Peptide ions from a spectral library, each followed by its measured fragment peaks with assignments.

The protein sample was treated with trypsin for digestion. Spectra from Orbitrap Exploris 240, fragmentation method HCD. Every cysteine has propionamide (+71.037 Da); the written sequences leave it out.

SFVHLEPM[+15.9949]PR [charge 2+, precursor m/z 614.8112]
129.102: 0.501
130.087: 0.096
136.076: 0.737
136.088: 0.068
145.097: 0.065
147.113: 0.134
166.061: 0.065
169.099: 0.060
173.128: 0.062
175.119: 0.248 (y(1))
183.150: 0.090
187.144: 0.073
207.113: 0.514 (a(2))
209.140: 0.075 (int VH-CO)
211.144: 0.062
215.139: 0.108
223.155: 0.156 (int HL-CO)
226.119: 0.058
234.147: 0.065
235.108: 0.679 (b(2))
237.135: 0.263 (int VH)
244.165: 0.076
251.151: 0.208 (int HL)
255.146: 0.133 (y(2)-NH3)
272.172: 0.122 (y(2))
304.161: 0.101
348.118: 0.060
350.217: 0.073 (int VHL)
376.114: 0.072
380.190: 0.083 (int HLE)
394.124: 0.098
416.228: 0.478 (y(7)-CH4SO²⁺)
439.219: 0.066 (y(7)-H2O²⁺)
443.239: 0.261 (a(4))
448.226: 1.000 (y(7)²⁺)
452.262: 0.342 (y(4)-CH4SO)
465.761: 0.115 (y(8)-CH4SO²⁺)
471.235: 0.522 (b(4))
497.765: 0.199 (y(8)²⁺)
516.257: 0.642 (y(4))
556.319: 0.121
557.593: 0.062
558.273: 0.057
581.306: 0.317 (y(5)-CH4SO)
582.811: 0.405 (precursor-CH4SO²⁺)
583.807: 0.058
590.311: 0.077
597.306: 0.062
645.302: 0.622 (y(5))
694.387: 0.675 (y(6)-CH4SO)
713.361: 0.195 (b(6))
734.332: 0.175
735.339: 0.183
758.386: 0.973 (y(6))
787.372: 0.067
787.860: 0.057
831.445: 0.538 (y(7)-CH4SO)
833.405: 0.090
857.290: 0.080
895.441: 0.457 (y(7))
930.509: 0.087 (y(8)-CH4SO)
994.496: 0.073
998.486: 0.079
1016.490: 0.082
Conf.: confident, 99%

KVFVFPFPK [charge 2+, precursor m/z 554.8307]
120.081: 0.499 (imm(F))
129.102: 1.000 (y(1)-H2O)
130.086: 0.061 (y(1)-NH3)
136.075: 0.202
143.118: 0.075
147.113: 0.140 (y(1))
155.081: 0.032
157.133: 0.029
159.092: 0.033
169.133: 0.050
171.112: 0.043
173.092: 0.025
173.128: 0.192
175.119: 0.062
183.149: 0.133
186.123: 0.031
187.144: 0.035
197.128: 0.030
199.180: 0.035
200.139: 0.069
200.176: 0.025 (a(2))
201.123: 0.089
211.143: 0.068 (b(2)-NH3)
214.118: 0.026
215.140: 0.035
217.133: 0.048 (int FP-CO)
219.149: 0.171 (int VF-CO)
226.154: 0.081 (y(2)-H2O)
228.170: 0.048 (b(2))
231.149: 0.052
233.164: 0.032
244.165: 0.459 (y(2))
245.129: 0.058 (int FP)
247.143: 0.097 (int VF)
361.187: 0.030
391.235: 0.037 (y(3))
392.192: 0.037
394.212: 0.026 (int FVF)
488.286: 0.251 (y(4))
491.266: 0.030 (int FVFP)
527.295: 0.046
531.290: 0.032
549.301: 0.136
610.333: 0.031
621.377: 0.072 (b(5))
628.346: 0.031
635.354: 0.132 (y(5))
648.365: 0.038
660.348: 0.029
662.367: 0.027
697.392: 0.035
706.452: 0.031
734.424: 0.074 (y(6))
749.410: 0.028
761.404: 0.039
768.404: 0.028
771.369: 0.026
846.439: 0.035
861.479: 0.033
865.500: 0.063 (b(7))
881.491: 0.384 (y(7))
884.456: 0.038
908.470: 0.059
980.559: 0.124 (y(8))
Conf.: confident, 99%

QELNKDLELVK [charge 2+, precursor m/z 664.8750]
147.112: 0.523 (y(1))
166.061: 0.389
175.119: 0.373
183.112: 0.061
185.165: 0.056
186.124: 0.059
197.128: 0.071
201.123: 0.059
212.103: 0.057
213.086: 0.081
215.138: 0.203
223.154: 0.248
226.119: 0.061
228.134: 0.250
230.114: 0.108 (a(2))
234.123: 0.224
240.098: 0.105 (b(2)-H2O)
243.134: 0.150
244.166: 0.078
246.181: 0.182 (y(2))
251.150: 0.832
258.110: 0.171 (b(2))
272.171: 1.000
303.178: 0.054
359.264: 0.114 (y(3))
360.199: 0.165
364.233: 0.308
533.281: 0.056 (b(9)-H2O²⁺)
536.320: 0.078 (y(9)²⁺)
551.292: 0.093
589.267: 0.059
600.310: 0.062
601.394: 0.073 (y(5))
608.805: 0.265
646.863: 0.085
647.357: 0.078
655.869: 0.558 (precursor-H2O²⁺)
656.365: 0.737 (precursor-NH3²⁺)
702.347: 0.131
711.334: 0.077 (b(6)-NH3)
716.420: 0.132 (y(6))
759.359: 0.058
803.399: 0.260
839.388: 0.087
844.517: 0.110 (y(7))
872.449: 0.065
949.434: 0.056
952.478: 0.079 (b(8)-H2O)
953.458: 0.126 (b(8)-NH3)
958.558: 0.133 (y(8))
966.462: 0.722
970.473: 0.063 (b(8))
973.495: 0.089
1002.453: 0.093
1039.537: 0.122
1057.540: 0.192
1065.567: 0.064 (b(9)-H2O)
1066.547: 0.080 (b(9)-NH3)
1071.646: 0.136 (y(9))
1079.546: 0.920
1101.521: 0.066
1102.538: 0.066
1164.625: 0.051 (b(10)-H2O)
1165.614: 0.058 (b(10)-NH3)
Conf.: confident, 99%

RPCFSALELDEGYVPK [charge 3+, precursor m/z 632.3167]
157.133: 0.045
175.119: 0.060
195.088: 0.046
197.128: 0.061 (int VP)
201.123: 0.046 (int LD-CO)
215.139: 0.107 (int LE-CO)
223.156: 0.042
226.155: 0.133 (y(2)-H2O)
229.118: 0.084 (int LD)
232.141: 0.080
243.134: 0.115 (int LE)
244.165: 1.000 (y(2))
245.077: 0.087 (int DE)
251.150: 0.053
254.161: 0.068 (b(2))
294.156: 0.092
301.112: 0.045
302.097: 0.114 (int DEG)
322.651: 0.065 (b(5)-H2O²⁺)
340.148: 0.044
343.233: 0.129 (y(3))
350.133: 0.055 (int EGY)
358.168: 0.114 (b(6)-H2O²⁺)
370.715: 0.039
407.240: 0.049
423.717: 0.045 (b(7)²⁺)
437.164: 0.071
465.161: 0.120 (int DEGY)
488.238: 0.081 (b(8)²⁺)
518.230: 0.080
551.288: 0.040
561.303: 0.046
563.319: 0.168 (y(5))
564.225: 0.048
575.268: 0.048
617.298: 0.130
644.295: 0.113 (b(5)-H2O)
659.332: 0.109
660.370: 0.049
662.305: 0.140 (b(5))
692.355: 0.167 (y(6))
705.349: 0.202 (a(6))
730.384: 0.091
733.344: 0.917 (b(6))
779.389: 0.071
790.401: 0.038
807.386: 0.401 (y(7))
818.433: 0.175 (a(7))
823.420: 0.041
846.428: 0.461 (b(7))
850.426: 0.102
893.444: 0.143
911.434: 0.049
920.470: 0.225 (y(8))
947.476: 0.136 (a(8))
964.484: 0.151
975.470: 0.611 (b(8))
1024.504: 0.040
1031.501: 0.046 (y(9)-H2O)
1049.512: 0.135 (y(9))
1088.559: 0.045 (b(9))
1101.540: 0.036
1203.580: 0.051 (b(10))
1389.649: 0.083 (b(12))
Conf.: confident, 99%